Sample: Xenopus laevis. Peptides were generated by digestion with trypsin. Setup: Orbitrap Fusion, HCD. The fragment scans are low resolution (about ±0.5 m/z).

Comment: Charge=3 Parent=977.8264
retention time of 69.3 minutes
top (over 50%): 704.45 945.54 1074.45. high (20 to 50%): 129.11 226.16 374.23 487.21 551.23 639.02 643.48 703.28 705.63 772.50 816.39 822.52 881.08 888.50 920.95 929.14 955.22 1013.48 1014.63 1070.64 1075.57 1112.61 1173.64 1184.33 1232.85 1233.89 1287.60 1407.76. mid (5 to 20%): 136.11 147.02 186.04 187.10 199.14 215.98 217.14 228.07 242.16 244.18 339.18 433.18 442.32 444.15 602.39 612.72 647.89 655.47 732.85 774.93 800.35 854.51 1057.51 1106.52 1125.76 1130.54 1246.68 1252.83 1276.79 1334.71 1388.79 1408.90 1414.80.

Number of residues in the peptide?
It has 26 residues.

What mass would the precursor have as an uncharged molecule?
The expression (m/z − 1.00728) × 3 evaluates to 2930.457 Da.

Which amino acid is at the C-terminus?
K = lysine.

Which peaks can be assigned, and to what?
1074.45  y9
945.54  y8
129.11  y1-H2O
551.23  b5
226.16  b2
703.28  y6
1173.64  y10
487.21  y4
1070.64  b10
374.23  y3
1075.57  y9 isotope
1287.60  y11
816.39  y7
772.50  b14 2+
643.48  b12 2+
1388.79  y12
147.02  y1
602.39  y5
1057.51  y9-NH3
244.18  y4 2+
1414.80  b13
854.51  b8
339.18  b3
242.16  y2-H2O

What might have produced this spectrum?
KPILVSSEESNTEETNVEELTDLNLK - very high

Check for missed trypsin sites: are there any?
None.

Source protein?
Vacuolar protein sorting-associated protein 13C isoform X1 (vps13c.L, A0A8J1MMF3), residues 900 to 925; the same sequence is also encoded elsewhere (other genes: 1).